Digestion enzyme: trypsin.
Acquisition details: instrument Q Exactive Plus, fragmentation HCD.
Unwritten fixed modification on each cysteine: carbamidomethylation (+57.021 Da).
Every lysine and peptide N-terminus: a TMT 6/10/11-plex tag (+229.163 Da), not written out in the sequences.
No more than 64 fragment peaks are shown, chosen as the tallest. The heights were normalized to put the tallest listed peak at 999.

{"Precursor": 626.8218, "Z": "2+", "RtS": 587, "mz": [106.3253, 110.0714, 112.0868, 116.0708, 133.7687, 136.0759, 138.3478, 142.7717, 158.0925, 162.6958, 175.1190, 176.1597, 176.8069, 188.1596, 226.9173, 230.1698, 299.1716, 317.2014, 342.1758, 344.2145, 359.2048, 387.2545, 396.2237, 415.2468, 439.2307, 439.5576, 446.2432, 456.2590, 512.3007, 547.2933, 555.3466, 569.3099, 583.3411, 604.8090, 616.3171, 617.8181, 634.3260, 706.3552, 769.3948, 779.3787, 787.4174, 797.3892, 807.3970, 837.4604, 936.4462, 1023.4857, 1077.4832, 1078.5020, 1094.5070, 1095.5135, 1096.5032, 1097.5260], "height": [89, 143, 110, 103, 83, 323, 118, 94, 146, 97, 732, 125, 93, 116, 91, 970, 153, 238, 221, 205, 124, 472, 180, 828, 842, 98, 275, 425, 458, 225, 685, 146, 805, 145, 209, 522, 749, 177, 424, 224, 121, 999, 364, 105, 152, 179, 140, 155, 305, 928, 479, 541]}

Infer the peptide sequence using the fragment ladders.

In neutral form, the 2+ precursor at m/z 626.8218 has a mass of 1251.629 Da.

For the y series, read from the C-terminus and start from water plus a proton (19.018):
y1 175.1190: +156.1012 = R
y3 359.2048: +184.0858 = a gap consistent with P + S
y4 456.2590: +97.0542 = P
y6 706.3552: +250.0962 = a gap consistent with S + Y
y7 807.3970: +101.0418 = T
y8 936.4462: +129.0492 = E
From the final y ion to the whole peptide (MH+): 316.19 = S with the terminal +229.16

Reading from the N-terminal end, the b series starts at a proton (1.007):
b1 317.2014: +316.1941 = S with the terminal +229.16
b2 446.2432: +129.0418 = E
b3 547.2933: +101.0501 = T
b4 634.3260: +87.0327 = S
b5 797.3892: +163.0632 = Y

Partial sequence: SETSYP[184.0858]R.

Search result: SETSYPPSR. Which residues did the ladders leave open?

- PS: calculated 184.085, observed 184.0858
Calculated mass 1251.630 Da; observed 1251.629 Da.

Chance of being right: 99%
Interpreted peaks:
Imm-R-NH3 112.0868
Imm-Y 136.0759
y_1-NH3 158.0925
y_1 175.1190
cleaved tag 230.1698
b_1 317.2014
y_3-NH3 342.1758
y_3 359.2048
y_4-NH3 439.2307
b_2 446.2432
y_4 456.2590
b_3 547.2933
b_4-H2O 616.3171
parent-H2O++ 617.8181
b_4 634.3260
y_6 706.3552
a_5 769.3948
b_5-H2O 779.3787
b_5 797.3892
y_7 807.3970
y_8 936.4462